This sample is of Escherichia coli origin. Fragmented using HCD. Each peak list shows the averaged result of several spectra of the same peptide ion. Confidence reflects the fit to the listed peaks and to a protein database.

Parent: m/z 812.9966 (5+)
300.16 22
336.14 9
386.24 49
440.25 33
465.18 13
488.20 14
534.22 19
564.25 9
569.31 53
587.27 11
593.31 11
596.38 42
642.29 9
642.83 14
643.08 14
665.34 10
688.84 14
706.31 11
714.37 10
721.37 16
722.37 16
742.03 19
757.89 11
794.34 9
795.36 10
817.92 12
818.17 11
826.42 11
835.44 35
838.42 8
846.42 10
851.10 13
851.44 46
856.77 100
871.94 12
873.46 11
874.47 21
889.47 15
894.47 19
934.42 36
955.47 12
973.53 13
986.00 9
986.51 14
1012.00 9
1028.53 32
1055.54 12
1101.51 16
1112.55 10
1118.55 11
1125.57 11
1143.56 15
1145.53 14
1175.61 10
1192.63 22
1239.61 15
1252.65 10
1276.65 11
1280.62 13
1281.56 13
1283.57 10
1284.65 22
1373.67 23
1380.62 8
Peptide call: GFMEVETPMMQVIPGGASARPFITHHNALDLDM[+15.9949]YLR (90%)
Modified residues: oxidation on M33 | Calculated mass: 4059.9468 Da | Explained intensity: 30% | From protein: Lysine--tRNA ligase, heat inducible (lysU, P0A8N5) | Stretches of unproven order: G1-M3, E6-T7, P8-Q11, P14-R20, P21-H25, A28-D30, L31-R36
Matched peaks: 856.77 -> y(23)^3, 300.16 -> internal ALD, 1284.65 -> y(23)^2, 894.47 -> y(24)^3, 1239.61 -> y(10), 488.20 -> internal PMMQ, 986.51 -> y(16)^2, 688.84 -> y(11)^2, 1281.56 -> b(11), 465.18 -> b(4), 1055.54 -> y(17)-H2O^2, 587.27 -> internal PMMQV, 1125.57 -> y(9), 826.42 -> y(6), 1175.61 -> y(10)-CH4SO, 1252.65 -> y(23)-CH4SO^2, 794.34 -> b(7), 564.25 -> b(5), 336.14 -> b(3), 1380.62 -> b(12)